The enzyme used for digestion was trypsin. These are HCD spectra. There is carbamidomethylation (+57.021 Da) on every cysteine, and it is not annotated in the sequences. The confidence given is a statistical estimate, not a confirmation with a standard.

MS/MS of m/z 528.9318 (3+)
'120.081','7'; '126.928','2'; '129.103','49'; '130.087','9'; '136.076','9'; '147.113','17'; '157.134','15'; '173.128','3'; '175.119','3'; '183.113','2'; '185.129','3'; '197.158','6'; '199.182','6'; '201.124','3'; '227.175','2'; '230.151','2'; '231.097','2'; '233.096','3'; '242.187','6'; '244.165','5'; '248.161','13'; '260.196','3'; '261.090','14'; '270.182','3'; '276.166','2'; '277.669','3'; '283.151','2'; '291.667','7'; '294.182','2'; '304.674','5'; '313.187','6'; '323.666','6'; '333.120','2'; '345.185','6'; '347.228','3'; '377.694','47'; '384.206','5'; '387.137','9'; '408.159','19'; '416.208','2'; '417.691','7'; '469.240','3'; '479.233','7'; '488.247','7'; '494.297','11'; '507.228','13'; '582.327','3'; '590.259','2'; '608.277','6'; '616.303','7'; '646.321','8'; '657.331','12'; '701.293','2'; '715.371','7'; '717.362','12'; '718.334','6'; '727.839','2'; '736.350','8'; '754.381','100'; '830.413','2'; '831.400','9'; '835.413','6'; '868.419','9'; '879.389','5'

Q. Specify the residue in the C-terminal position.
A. Lysine (K)

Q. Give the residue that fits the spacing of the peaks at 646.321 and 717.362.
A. Between the peaks lies a gap of 71.041, matching alanine (A), for which the residue mass is 71.037.

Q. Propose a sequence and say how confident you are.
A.
1. LKEQM[Oxidation]ANPM[Dioxidation]FVTK (confidence 90%)

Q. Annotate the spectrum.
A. 147.113 (y1) | 248.161 (y2) | 347.228 (y3) | 494.297 (y4) | 657.331 (y5) | 754.381 (y6) | 377.694 (y6++) | 868.419 (y7) | 736.350 (y12++) | 242.187 (b2) | 646.321 (b5) | 323.666 (b5++) | 717.362 (b6) | 831.400 (b7) | 416.208 (b7++) | 129.103 (y1-H2O) | 130.087 (y1-NH3) | 230.151 (y2-H2O) | 727.839 (y12-NH3++) | 582.327 (b5-CH4SO) | 173.128 (VT-CO internal) | 183.113 (VT-H2O internal) | 201.124 (VT internal) | 233.096 (PM[Dioxidation]-CO internal) | 261.090 (PM[Dioxidation] internal) | 333.120 (M[Oxidation]AN internal) | 408.159 (PM[Dioxidation]F internal) | 507.228 (PM[Dioxidation]FV internal) | 608.277 (PM[Dioxidation]FVT internal) | 120.081 (imm(F))

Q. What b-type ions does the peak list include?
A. b2, b5, b6 and b7.